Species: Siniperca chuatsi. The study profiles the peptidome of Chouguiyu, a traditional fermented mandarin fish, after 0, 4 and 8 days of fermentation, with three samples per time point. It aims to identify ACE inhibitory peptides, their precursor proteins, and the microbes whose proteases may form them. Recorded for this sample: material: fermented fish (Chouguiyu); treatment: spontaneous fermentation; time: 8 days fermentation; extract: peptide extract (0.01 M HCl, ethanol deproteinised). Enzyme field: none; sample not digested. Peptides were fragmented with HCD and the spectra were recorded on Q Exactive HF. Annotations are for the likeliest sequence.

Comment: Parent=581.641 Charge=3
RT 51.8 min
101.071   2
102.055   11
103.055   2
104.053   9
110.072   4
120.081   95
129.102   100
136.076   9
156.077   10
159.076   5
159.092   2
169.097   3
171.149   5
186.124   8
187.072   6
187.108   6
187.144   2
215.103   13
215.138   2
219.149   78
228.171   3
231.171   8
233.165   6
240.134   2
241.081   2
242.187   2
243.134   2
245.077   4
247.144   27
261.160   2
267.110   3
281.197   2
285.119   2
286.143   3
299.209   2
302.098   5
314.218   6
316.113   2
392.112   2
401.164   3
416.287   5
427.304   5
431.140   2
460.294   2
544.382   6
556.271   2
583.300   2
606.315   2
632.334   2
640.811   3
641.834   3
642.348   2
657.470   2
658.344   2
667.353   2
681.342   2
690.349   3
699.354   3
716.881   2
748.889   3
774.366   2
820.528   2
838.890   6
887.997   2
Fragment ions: 102.055 immonium E, 104.053 immonium M, 120.081 immonium F, 136.076 immonium Y, 159.076 internal-DA-CO, 186.124 internal-KG, 187.072 internal-DA, 187.108 internal-VD-CO, 215.103 internal-VD, 219.149 a2, 231.171 y2, 242.187 internal-LK, 245.077 internal-DE, 247.144 b2, 286.143 internal-VDA, 299.209 internal-LKG, 302.098 internal-DAD, 314.218 internal-KGK, 316.113 internal-ADE, 392.112 internal-DEM[Oxidation], 401.164 internal-VDAD, 416.287 y4, 427.304 internal-LKGK, 431.140 internal-DADE, 544.382 y5, 606.315 y10++, 641.834 y11++, 657.470 y6, 667.353 y12-CH4SO++, 690.349 y12-H2O++, 699.354 y12++, 748.889 y13++, 820.528 y7
Assignment: FVVDADEM[Oxidation]YLKGKLV
Confidence: secure, 99%
Competing matches: none found
Modified residues: oxidation on M8
Elemental formula: C80H127N17O24S
Share of listed intensity explained: 65%
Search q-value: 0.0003
Measured neutral mass: 1741.901 Da
Order not fixed by the main ion series: F1-V2, D6-M8, G12-K13, L14-V15